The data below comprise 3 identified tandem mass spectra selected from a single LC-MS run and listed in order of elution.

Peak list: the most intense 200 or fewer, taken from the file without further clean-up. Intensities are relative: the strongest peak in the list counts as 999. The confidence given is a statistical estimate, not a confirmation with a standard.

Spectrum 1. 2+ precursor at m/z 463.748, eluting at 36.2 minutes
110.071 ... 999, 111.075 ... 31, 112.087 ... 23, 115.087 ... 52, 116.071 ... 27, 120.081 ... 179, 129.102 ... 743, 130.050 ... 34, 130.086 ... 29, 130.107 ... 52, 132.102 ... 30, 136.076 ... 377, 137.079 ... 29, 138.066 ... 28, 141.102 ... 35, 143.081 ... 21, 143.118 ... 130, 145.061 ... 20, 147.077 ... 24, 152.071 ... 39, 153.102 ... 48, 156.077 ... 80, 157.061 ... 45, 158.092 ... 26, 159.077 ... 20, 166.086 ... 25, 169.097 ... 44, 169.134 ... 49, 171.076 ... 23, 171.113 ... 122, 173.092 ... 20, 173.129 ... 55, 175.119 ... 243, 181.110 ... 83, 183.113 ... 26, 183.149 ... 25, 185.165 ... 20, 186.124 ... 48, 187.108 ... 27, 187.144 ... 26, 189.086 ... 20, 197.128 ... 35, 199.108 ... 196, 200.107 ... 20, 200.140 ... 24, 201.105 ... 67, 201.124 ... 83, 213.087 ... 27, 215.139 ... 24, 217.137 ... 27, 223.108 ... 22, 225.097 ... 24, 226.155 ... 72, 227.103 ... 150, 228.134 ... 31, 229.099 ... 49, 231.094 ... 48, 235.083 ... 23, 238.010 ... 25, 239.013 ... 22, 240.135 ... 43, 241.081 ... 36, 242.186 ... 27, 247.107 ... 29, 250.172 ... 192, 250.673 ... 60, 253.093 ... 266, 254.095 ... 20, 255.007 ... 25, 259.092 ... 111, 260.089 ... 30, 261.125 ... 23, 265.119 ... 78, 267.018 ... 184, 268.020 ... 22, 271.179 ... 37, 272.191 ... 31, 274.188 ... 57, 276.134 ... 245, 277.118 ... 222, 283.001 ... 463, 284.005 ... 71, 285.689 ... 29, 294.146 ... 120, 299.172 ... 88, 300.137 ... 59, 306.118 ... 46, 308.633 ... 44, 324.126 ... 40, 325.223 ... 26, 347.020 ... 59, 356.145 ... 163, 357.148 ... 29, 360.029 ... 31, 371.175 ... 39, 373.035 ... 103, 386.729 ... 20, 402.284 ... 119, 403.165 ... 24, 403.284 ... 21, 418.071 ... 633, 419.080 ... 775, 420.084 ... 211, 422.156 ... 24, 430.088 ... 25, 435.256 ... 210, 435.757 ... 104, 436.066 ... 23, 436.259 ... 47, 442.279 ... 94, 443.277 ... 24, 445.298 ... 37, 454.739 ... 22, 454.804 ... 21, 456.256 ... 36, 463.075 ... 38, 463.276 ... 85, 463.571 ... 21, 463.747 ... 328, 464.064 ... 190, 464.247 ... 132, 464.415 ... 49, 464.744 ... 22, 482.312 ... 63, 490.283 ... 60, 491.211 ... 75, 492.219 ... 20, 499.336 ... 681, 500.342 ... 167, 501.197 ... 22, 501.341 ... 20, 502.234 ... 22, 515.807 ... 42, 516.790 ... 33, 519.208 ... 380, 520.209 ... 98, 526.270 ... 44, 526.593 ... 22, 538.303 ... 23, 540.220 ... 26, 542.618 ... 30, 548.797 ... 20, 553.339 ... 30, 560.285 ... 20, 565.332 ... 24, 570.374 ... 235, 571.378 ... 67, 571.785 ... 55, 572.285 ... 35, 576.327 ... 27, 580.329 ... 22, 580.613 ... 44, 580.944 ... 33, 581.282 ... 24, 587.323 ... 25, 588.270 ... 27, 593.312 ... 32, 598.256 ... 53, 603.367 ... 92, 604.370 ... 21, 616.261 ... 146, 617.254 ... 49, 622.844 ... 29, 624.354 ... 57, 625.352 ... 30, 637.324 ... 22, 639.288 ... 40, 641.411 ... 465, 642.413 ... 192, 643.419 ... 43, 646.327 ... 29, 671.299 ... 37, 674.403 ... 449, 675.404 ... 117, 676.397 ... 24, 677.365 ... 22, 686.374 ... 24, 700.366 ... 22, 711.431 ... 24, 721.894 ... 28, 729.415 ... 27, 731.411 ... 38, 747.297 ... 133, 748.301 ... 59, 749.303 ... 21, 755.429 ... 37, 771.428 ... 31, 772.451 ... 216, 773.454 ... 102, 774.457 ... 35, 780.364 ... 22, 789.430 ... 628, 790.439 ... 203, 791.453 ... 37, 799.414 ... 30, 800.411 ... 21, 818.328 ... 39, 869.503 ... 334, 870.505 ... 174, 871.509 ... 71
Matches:
#1 HDALCVIR (0.95)
Theoretical neutral mass: 925.4804 Da | Bonds covered: 7 of 7 | Precursor neutral mass: 925.481 Da
Fragment ions:
mz,ion
110.071,immonium H
111.075,immonium H isotope
112.087,immonium R-17
158.092,y1-17
175.119,y1
225.097,a2
235.083,b2-18
253.093,b2
254.095,b2 isotope
271.179,y2-17
306.118,b3-18
324.126,b3
403.165,int. DALC
454.739,p-18^2
463.747,p^2
464.247,p^2 isotope
490.283,y4
540.220,b5
603.367,y5
604.370,y5 isotope
639.288,b6
674.403,y6
675.404,y6 isotope
771.428,y7-18
789.430,y7
790.439,y7 isotope

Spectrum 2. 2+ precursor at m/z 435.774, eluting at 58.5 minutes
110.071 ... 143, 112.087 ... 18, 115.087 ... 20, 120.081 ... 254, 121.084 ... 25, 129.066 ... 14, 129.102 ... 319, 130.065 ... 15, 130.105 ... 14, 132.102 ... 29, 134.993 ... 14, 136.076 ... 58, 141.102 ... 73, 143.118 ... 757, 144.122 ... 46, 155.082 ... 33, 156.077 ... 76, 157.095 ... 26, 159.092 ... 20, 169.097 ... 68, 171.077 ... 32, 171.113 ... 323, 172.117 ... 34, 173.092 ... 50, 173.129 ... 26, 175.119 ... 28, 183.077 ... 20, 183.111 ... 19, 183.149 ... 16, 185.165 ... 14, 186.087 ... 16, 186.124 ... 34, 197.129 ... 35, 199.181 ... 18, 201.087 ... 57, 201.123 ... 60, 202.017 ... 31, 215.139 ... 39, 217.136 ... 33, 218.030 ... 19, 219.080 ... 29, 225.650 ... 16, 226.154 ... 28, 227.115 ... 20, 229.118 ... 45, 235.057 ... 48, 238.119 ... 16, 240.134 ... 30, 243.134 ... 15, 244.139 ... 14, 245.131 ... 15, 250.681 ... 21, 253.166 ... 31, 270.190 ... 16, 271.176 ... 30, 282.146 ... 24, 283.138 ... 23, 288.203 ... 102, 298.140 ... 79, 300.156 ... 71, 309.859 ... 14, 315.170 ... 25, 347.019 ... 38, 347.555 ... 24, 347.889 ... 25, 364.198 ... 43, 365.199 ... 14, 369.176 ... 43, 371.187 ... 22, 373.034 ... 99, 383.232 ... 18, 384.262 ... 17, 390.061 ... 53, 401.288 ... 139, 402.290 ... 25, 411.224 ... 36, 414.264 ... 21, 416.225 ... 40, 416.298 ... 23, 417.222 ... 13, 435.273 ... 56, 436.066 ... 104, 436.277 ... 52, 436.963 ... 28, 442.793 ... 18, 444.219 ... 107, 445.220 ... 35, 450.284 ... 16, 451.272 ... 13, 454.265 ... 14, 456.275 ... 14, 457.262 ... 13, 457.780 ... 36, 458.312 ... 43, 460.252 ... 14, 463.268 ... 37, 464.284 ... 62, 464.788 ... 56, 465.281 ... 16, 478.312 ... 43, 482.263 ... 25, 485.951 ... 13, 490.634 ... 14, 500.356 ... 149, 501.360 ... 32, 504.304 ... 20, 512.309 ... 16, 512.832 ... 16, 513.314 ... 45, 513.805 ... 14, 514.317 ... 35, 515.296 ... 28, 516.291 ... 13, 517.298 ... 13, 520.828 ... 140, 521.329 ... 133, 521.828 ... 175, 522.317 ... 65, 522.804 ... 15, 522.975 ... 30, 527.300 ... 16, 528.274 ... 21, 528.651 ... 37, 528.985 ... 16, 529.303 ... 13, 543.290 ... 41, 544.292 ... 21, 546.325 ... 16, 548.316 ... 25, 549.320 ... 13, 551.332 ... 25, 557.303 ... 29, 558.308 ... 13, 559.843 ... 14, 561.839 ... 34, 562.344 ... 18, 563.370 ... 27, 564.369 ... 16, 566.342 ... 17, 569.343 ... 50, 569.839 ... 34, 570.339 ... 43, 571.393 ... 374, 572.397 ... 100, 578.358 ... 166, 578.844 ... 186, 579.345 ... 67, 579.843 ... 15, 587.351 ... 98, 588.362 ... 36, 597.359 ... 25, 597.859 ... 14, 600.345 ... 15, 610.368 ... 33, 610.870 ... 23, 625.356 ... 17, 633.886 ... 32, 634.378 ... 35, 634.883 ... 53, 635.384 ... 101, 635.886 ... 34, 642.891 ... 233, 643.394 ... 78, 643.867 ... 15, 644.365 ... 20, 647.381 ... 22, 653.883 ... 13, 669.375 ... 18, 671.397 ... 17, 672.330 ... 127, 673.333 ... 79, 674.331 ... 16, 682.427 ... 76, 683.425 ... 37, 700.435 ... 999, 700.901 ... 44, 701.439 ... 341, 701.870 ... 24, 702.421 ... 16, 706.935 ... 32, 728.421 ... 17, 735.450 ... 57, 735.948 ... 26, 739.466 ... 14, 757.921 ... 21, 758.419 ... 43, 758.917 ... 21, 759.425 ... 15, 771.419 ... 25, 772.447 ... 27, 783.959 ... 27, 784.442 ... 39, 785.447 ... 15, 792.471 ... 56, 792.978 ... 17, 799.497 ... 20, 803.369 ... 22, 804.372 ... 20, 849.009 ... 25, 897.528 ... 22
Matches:
#1 AVEAVLRL (0.95)
Theoretical neutral mass: 869.5335 Da | Bonds covered: 7 of 7 | Precursor neutral mass: 869.533 Da
Fragment ions:
mz,ion
112.087,immonium R-17
132.102,y1
143.118,a2
144.122,a2 isotope
171.113,b2
172.117,b2 isotope
250.681,y4^2
270.190,y2-18
271.176,y2-17
282.146,b3-18
288.203,y2
300.156,b3
384.262,y3-17
401.288,y3
402.290,y3 isotope
500.356,y4
501.360,y4 isotope
571.393,y5
572.397,y5 isotope
682.427,y6-18
683.425,y6-18 isotope
700.435,y6
701.439,y6 isotope
799.497,y7
Probable second peptide in the scan: APAEILNGKEISAQIRARLK/5 at m/z 436.46, with b2 169.097, b3 240.134, b4 369.176, y3 416.298, b5 482.263

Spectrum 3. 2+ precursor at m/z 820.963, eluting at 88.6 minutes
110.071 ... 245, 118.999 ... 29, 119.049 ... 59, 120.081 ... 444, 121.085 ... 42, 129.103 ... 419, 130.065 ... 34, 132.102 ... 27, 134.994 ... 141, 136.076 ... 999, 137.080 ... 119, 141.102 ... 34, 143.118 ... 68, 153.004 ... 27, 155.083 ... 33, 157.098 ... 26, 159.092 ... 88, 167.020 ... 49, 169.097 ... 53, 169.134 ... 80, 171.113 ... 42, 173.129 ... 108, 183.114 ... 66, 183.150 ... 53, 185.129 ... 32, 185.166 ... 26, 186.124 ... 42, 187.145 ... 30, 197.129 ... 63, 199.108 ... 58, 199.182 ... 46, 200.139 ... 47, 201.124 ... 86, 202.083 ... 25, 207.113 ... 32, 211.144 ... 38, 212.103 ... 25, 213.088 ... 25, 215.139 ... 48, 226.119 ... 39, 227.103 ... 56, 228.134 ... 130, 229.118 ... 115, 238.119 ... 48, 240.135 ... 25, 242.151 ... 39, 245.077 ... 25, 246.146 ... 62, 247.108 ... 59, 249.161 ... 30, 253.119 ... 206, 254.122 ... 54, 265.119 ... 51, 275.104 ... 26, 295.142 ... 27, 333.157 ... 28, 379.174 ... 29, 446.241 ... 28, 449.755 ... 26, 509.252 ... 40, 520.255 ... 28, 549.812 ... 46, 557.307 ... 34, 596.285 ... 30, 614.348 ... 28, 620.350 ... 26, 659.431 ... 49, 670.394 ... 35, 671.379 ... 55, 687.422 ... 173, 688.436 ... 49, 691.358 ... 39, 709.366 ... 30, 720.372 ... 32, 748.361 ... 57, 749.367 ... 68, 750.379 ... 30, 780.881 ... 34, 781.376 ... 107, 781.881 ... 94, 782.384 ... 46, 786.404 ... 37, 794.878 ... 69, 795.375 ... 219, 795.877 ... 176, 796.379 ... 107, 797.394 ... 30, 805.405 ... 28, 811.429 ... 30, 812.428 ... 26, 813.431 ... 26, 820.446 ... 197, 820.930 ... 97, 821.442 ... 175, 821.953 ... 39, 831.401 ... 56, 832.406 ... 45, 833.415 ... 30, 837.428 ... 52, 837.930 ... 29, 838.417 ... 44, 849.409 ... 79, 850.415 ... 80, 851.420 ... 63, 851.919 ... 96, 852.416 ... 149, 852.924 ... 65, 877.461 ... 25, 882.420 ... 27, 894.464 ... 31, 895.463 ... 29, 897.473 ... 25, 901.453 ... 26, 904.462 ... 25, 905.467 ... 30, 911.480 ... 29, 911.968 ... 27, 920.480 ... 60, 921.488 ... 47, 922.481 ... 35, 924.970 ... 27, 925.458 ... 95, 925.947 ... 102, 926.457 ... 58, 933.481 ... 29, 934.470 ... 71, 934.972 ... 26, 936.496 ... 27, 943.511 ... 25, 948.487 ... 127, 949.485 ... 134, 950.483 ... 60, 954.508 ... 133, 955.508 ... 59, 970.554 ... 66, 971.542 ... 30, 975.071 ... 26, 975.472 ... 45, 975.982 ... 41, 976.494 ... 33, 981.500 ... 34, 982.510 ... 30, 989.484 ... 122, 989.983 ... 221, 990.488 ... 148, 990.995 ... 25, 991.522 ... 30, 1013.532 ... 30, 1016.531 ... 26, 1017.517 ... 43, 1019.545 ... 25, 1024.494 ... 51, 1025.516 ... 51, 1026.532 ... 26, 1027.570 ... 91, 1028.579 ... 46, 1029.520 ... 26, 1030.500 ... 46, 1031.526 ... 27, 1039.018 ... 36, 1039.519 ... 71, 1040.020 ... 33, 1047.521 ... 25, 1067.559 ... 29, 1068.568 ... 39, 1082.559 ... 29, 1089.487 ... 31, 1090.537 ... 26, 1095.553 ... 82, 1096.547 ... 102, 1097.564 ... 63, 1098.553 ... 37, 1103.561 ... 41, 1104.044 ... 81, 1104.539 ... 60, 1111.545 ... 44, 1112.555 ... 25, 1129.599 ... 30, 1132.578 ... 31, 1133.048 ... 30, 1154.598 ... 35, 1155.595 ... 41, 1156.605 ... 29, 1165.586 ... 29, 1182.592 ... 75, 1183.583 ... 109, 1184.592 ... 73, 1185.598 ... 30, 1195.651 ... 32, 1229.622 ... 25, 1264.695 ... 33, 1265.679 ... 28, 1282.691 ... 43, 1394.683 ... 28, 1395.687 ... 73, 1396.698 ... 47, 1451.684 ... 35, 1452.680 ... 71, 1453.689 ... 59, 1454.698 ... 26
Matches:
#1 KLANFIPWGPASIQV (0.90)
Theoretical neutral mass: 1639.9086 Da | Bonds covered: 6 of 14 | Precursor neutral mass: 1639.911 Da
Fragment ions:
mz,ion
120.081,immonium F
121.085,immonium F isotope
159.092,immonium W
228.134,y2-18
229.118,y2-17
246.146,y2
557.307,b5-17
614.348,y6
670.394,b6-17
671.379,y7
687.422,b6
936.496,y9-18
954.508,y9
955.508,y9 isotope
970.554,b8
1027.570,b9
1028.579,b9 isotope
1195.651,b11
1264.695,b12-18
1265.679,b12-17
1282.691,b12

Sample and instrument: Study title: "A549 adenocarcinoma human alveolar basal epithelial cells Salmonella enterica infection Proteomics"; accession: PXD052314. Species listed for the study: Escherichia coli and Homo sapiens. The sample: strain: A549; material: cells. Keep in mind that nobody digested this sample with a protease before measuring it. The spectra come from Orbitrap Exploris 480, and fragmentation was by HCD.